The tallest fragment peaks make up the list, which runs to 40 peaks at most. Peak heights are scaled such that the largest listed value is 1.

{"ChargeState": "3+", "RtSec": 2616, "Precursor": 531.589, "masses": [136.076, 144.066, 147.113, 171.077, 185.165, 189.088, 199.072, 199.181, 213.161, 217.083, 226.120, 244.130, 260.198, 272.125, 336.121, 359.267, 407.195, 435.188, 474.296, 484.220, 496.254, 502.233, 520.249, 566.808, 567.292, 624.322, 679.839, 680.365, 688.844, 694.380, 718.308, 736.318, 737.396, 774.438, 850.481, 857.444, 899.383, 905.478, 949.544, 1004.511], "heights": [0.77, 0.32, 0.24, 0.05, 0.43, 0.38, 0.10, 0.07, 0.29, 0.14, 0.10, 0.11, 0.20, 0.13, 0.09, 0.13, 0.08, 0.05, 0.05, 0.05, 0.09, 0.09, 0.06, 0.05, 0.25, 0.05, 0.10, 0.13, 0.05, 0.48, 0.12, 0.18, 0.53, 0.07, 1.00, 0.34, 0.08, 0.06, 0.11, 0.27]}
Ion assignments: [(136.08, "immonium Y"), (147.11, "y1+"), (185.17, "VL-CO internal"), (189.09, "a2+"), (199.07, "b2-H2O+"), (213.16, "VL internal"), (217.08, "b2+"), (244.13, "DK internal"), (260.20, "y2+"), (272.13, "GDV internal"), (336.12, "YGD internal"), (359.27, "y3+"), (435.19, "YGDV internal"), (474.30, "y4+"), (566.81, "y9++"), (624.32, "y10++"), (679.84, "y11-H2O++"), (688.84, "y11++"), (694.38, "y6+"), (718.31, "b6-H2O+"), (736.32, "b6+"), (857.44, "y7+"), (899.38, "b7+"), (1004.51, "y8+")]
Leading candidate: N[Deamidated]TEDKFYYGDVLK, 0.98
Modified residues: deamidation on N1
Elemental formula: C73H105N15O25
Calculated monoisotopic mass: 1591.7406 Da
Share of listed intensity explained: 61%
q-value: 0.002
Neutral mass: 1591.745 Da

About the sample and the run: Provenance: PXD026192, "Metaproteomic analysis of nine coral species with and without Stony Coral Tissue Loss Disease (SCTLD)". Protein digestion was performed with trypsin. MS/MS acquired on Orbitrap Fusion Lumos.